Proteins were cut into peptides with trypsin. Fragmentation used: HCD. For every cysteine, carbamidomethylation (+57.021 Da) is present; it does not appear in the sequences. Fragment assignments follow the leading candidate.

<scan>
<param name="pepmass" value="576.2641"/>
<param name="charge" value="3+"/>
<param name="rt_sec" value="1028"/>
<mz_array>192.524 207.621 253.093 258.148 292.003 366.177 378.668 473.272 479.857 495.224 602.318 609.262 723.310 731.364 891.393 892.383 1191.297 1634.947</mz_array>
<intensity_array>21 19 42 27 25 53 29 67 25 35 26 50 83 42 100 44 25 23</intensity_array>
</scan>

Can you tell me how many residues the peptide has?
14 residues long.

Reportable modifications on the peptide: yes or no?
No, there is none to report.

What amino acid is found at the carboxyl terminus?
It is lysine (K).

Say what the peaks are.
253.093 b2, 258.148 y2-NH3, 366.177 b3, 473.272 y4, 495.224 b4, 602.318 y5, 609.262 b5, 723.310 b6, 731.364 y6, 891.393 y7

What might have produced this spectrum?
DHIENNICEEPTQK, secure

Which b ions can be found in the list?
b2, b3, b4, b5 and b6.